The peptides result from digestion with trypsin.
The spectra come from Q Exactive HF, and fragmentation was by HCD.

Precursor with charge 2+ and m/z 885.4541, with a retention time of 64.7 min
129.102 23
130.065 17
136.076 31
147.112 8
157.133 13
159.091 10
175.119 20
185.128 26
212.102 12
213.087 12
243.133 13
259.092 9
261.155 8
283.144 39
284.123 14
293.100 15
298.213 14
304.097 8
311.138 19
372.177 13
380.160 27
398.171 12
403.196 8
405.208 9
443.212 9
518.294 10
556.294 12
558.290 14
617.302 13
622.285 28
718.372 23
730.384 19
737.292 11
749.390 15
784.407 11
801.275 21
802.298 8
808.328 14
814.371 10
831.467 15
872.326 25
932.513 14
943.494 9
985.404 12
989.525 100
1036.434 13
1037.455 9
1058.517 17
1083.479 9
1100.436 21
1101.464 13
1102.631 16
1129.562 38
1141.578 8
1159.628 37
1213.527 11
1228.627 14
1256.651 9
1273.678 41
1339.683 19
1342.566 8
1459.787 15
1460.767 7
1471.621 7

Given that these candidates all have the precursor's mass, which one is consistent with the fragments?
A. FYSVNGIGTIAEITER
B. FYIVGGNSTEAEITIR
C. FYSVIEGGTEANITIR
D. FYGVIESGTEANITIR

(A)
b and y ions that find a matching peak: 14 for A, 6 for B, 7 for C and 5 for D.

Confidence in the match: 0.99
Marked peaks: {"989.525": "y9", "1273.678": "y12", "283.144": "a2", "1159.628": "y11", "136.076": "imm. Y", "380.160": "b3-H2O", "185.128": "internal IA", "718.372": "y6", "175.119": "y1", "730.384": "y14^2", "311.138": "b2", "1102.631": "y10", "831.467": "y7", "1459.787": "y14", "932.513": "y8", "243.133": "internal EI", "157.133": "internal IA-CO", "398.171": "b3", "518.294": "y4", "405.208": "y3", "1256.651": "y12-NH3"}